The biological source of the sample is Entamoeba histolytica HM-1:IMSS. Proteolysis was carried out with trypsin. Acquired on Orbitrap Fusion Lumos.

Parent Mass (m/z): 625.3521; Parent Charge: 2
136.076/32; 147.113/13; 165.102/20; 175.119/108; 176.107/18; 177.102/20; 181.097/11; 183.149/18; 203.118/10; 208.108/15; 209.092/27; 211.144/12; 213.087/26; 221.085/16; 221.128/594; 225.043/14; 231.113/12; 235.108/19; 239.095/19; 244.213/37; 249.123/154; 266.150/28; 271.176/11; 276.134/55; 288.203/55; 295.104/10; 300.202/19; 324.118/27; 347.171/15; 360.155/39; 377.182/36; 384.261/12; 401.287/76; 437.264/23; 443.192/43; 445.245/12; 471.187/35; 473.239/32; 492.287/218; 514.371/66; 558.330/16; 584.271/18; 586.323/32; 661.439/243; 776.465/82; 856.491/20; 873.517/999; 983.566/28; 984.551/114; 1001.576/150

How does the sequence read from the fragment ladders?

Precursor m/z = 625.3521, charge = 2+, neutral mass = 1248.690 Da.

Beginning at water plus a proton (19.018), read the y ions from the C-terminus:
y1 175.119: +156.101 = R
y2 288.203: +113.084 = L/I
y3 401.287: +113.084 = L/I
y4 514.371: +113.084 = L/I
y5 661.439: +147.068 = F
y6 776.465: +115.026 = D
y7 873.517: +97.052 = P
y8 1001.576: +128.059 = Q
Whole peptide (MH+) minus the last y ion: 248.12 = maybe F + T; order not shown

In the b series, reading runs from the N-terminus and begins at a proton (1.007):
b2 249.123: +248.116 = maybe F + T; order not shown
b3 377.182: +128.059 = Q

What the steps support is [248.116]QPDFLLLR; they leave the rest open. Mass does not tell L from I, so L stands for either.

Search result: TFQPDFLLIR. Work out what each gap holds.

248.116 = TF (calculated 248.116)
Its calculated mass is 1248.687 Da, and the precursor gives 1248.690.

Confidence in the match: firm
Assigned peaks: {"y1": 175.119, "int(PD)": 213.087, "a2": 221.128, "b2-H2O": 231.113, "b2": 249.123, "y2-NH3": 271.176, "int(FQ)": 276.134, "y2": 288.203, "b3-NH3": 360.155, "b3": 377.182, "y3-NH3": 384.261, "y3": 401.287, "y7²⁺": 437.264, "int(PDFL)": 473.239, "y8-H2O²⁺": 492.287, "y4": 514.371, "int(PDFLL)": 586.323, "y5": 661.439, "y6": 776.465, "y7-NH3": 856.491, "y7": 873.517, "y8-H2O": 983.566, "y8-NH3": 984.551, "y8": 1001.576}